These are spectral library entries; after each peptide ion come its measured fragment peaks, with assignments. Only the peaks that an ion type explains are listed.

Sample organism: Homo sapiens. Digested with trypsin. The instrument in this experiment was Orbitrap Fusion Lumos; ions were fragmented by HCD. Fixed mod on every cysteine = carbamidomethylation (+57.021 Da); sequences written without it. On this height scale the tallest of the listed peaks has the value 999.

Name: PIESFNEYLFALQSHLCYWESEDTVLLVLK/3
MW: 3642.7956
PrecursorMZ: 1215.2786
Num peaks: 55
110.072 89 H immonium
120.081 94 F immonium
129.103 98 y1-H2O
130.087 58 y1-NH3
136.076 35 Y immonium
147.113 135 y1
159.092 42 W immonium
183.150 999 a2
199.072 34 ES-H2O internal
211.145 427 b2
213.161 39 VL internal
217.082 51 ES internal
227.177 34 LL internal
242.187 33 y2-H2O
244.094 37 NE internal
260.198 193 y2
326.245 42 VLL internal
340.188 335 b3
359.267 146 y3
407.157 50 NEY internal
409.211 81 b4-H2O
427.223 166 b4
472.351 129 y4
546.296 62 a5
556.279 62 b5-H2O
574.288 37 b5
585.436 124 y5
671.305 54 b6-NH3
688.334 52 b6
785.553 60 y7
800.353 51 b7-NH3
817.376 105 b7
900.584 31 y8
963.417 34 b8-NH3
980.441 65 b8
1003.011 30 y16 2+
1046.534 29 y17 2+
1093.525 64 b9
1107.035 31 b18 2+
1116.661 72 y10
1167.108 30 y19 2+
1202.624 58 y20 2+
1245.701 67 y11
1264.597 35 b20 2+
1276.159 75 y21 2+
1311.625 35 b11
1332.700 49 y22 2+
1414.232 52 y23 2+
1431.778 68 y12
1472.166 48 b24-NH3 2+
1535.771 32 y25 2+
1594.845 41 y13
1652.810 29 y27 2+
1754.887 67 y14
1867.958 31 y15
Confidence: 99%